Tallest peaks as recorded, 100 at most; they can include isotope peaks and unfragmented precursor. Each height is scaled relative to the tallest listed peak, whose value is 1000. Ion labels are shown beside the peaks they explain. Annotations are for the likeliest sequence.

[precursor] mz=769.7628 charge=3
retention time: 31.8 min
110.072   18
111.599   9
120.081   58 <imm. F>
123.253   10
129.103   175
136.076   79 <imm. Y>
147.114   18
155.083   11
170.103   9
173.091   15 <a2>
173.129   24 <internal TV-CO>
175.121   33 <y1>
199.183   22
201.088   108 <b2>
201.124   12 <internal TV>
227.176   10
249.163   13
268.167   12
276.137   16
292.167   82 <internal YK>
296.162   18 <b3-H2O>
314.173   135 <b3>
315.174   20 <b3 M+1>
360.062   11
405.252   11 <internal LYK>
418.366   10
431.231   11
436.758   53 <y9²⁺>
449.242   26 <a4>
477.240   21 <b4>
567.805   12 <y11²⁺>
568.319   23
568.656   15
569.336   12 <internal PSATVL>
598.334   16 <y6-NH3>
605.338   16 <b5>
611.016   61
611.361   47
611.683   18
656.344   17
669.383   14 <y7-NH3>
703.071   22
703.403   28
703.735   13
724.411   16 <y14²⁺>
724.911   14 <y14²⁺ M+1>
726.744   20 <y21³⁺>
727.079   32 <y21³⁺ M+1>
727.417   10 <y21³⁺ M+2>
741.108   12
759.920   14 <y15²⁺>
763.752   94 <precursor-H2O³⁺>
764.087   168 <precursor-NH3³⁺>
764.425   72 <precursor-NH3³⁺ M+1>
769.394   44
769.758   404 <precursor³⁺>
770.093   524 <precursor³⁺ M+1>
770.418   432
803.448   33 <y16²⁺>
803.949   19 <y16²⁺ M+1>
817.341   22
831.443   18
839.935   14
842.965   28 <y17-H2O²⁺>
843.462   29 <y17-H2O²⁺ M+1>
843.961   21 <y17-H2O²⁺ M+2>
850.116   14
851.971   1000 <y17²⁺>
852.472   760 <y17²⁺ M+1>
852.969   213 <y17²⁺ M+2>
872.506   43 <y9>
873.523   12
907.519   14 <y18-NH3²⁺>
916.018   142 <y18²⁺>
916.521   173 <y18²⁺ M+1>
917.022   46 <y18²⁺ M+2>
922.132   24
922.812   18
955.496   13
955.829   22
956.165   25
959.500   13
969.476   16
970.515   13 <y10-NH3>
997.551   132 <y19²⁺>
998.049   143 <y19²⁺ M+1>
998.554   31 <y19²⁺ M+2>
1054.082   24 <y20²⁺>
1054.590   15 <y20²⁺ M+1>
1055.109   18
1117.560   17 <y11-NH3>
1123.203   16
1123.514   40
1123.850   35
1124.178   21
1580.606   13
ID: EALYKPSATVLFDSVAAGVGRR
Assignment confidence: probable
PTMs: none
Molecular formula: C103H167N29O31
Bond coverage: 11 of 21
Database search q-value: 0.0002
Precursor neutral mass: 2306.267 Da
Order not fixed by the main ion series: T9-L11, F12-D13, S14-R21

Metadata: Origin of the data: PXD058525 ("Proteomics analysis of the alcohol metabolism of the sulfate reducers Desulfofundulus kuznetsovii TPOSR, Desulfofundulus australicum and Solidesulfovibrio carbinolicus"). The sample: material: cells; genotype: wild type; treatment: electron donor: ethanol; dose: 20 mM; medium: sulfate basal medium with cobalt and vitamin B12; time: mid-exponential phase. The enzyme used for digestion was trypsin. These are HCD spectra acquired on Orbitrap Exploris 480.